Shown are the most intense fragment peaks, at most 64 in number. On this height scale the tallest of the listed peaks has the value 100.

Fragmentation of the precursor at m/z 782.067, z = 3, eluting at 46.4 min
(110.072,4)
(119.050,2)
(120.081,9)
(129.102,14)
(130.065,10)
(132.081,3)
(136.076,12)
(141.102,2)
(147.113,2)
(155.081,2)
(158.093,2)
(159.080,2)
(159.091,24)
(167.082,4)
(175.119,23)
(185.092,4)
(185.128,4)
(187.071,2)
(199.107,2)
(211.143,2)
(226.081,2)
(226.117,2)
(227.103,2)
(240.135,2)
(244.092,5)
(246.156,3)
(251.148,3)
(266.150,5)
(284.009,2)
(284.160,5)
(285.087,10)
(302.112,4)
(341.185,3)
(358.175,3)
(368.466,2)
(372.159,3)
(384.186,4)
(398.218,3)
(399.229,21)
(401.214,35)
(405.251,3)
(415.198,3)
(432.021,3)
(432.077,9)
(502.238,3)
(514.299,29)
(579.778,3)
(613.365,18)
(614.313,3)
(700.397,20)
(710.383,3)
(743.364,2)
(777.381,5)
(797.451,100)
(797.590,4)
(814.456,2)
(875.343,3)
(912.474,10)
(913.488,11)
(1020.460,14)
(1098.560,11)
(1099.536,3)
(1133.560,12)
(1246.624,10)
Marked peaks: immonium Y 136.076, y1-NH3 158.093, immonium W 159.091, int(PS-H2O) 167.082, y1 175.119, int(PS) 185.092, int(PE-CO) 199.107, int(LP) 211.143, int(EN-H2O) 226.081, int(PE) 227.103, int(EN) 244.092, int(PSV-H2O) 266.150, int(PSV) 284.160, int(WD) 302.112, y3-NH3 384.186, y7 2+ 399.229, y3 401.214, b3 405.251, int(LWD) 415.198, y4 514.299, y5 613.365, y6 700.397, b6 777.381, y7 797.451, y8 912.474, b8 1020.460, y9 1098.560, y18-H2O 2+ 1099.536, b9 1133.560, b10 1246.624
First choice: KIYENEDQLLWDPSVLPER
Assignment confidence: 0.99
Modified residues: none
Monoisotopic mass: 2343.1747 Da
Share of listed intensity explained: 74%
Species: Homo sapiens
Order not shown by the fragments: K1-Y3, E4-E6, D7-Q8, P17-E18

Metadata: The sample is from Homo sapiens. For these spectra the fragmentation method was HCD.